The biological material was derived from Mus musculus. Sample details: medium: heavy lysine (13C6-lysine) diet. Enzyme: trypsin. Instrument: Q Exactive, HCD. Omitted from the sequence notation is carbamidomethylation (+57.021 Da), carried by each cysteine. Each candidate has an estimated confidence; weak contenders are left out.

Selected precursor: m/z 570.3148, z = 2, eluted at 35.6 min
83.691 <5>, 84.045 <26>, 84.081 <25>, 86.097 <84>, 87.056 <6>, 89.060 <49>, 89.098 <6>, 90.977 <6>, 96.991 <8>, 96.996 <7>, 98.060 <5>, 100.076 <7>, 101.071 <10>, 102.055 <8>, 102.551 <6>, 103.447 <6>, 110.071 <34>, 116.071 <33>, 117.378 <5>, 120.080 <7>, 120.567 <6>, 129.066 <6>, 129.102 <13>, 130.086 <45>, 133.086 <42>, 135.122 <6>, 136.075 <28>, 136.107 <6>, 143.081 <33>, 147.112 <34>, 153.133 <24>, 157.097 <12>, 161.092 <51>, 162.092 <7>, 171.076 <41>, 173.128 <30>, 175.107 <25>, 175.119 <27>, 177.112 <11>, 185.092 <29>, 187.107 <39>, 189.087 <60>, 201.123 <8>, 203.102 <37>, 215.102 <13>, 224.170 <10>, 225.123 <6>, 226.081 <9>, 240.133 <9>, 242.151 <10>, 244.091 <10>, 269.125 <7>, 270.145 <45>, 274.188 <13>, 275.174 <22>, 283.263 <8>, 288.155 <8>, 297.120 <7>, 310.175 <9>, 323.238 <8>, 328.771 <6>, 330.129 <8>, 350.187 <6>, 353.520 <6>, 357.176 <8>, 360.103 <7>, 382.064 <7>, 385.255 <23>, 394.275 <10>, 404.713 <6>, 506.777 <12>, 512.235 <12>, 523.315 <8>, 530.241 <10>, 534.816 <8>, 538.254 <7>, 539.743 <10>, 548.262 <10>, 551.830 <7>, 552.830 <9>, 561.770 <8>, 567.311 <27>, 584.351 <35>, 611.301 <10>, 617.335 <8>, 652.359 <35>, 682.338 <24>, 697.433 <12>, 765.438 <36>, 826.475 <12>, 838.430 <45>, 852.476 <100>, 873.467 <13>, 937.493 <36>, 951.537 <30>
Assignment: STVSIEEAVAK[Label:13C(6)]
ID confidence: almost certain
Mods: a heavy SILAC label on K11
Chemical formula: C42[13C]6H84N12O19
Theoretical neutral mass: 1138.6177 Da
Backbone bonds with an ion: 9 of 10
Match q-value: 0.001
Taxon: Mus musculus
Measured neutral mass: 1138.615 Da
Residues whose order the peaks leave open: S1-T2
Ions assigned:
84.045 immonium E-H2O
86.097 immonium L/I
102.055 immonium E
135.122 y1-H2O
136.107 y1-NH3
153.133 y1
161.092 a2
171.076 b2-H2O
189.087 b2
224.170 y2
242.151 internal-AVA
270.145 b3-H2O
288.155 b3
323.238 y3
330.129 internal-EEA
357.176 b4-H2O
394.275 y4
523.315 y5
652.359 y6
765.438 y7
852.476 y8
951.537 y9